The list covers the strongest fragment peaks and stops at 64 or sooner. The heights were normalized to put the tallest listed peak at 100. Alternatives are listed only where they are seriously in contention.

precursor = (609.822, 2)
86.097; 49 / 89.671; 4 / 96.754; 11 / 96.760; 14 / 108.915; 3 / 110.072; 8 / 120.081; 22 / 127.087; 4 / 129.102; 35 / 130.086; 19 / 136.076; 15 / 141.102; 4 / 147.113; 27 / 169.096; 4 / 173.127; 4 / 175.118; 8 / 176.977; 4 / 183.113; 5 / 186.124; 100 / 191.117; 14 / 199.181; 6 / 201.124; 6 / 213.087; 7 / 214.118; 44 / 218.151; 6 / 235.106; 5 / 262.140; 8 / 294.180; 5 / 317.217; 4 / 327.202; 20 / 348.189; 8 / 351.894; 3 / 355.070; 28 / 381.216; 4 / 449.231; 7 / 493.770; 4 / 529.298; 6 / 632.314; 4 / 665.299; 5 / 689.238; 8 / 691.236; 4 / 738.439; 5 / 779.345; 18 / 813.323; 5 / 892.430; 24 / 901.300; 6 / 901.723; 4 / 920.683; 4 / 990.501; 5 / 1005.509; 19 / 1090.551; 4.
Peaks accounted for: 147.113 [y1], 348.189 [y4], 449.231 [y5], 665.299 [y7], 779.345 [y8], 892.430 [y9], 1005.509 [y10], 214.118 [b2], 327.202 [b3], 129.102 [y1-H2O], 130.086 [y1-NH3], 186.124 [a2], 86.097 [imm(L/I)]
Sequence: NVIINSETGSGK (very high, 99%)
Formula: C50H87N15O20; Calculated monoisotopic mass: 1217.6252 Da; Share of listed intensity explained: 58%; Source protein: ATP-dependent RNA helicase (TRIADDRAFT_55608, B3RVC9); Observed mass: 1217.629 Da; Stretches of unproven order: N1-V2, S6-E7, G9-G11

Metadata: Organism: Trichoplax sp. H2. The proteins underwent trypsin digestion. Mass spectrometer: Q Exactive. Fragmentation method: HCD.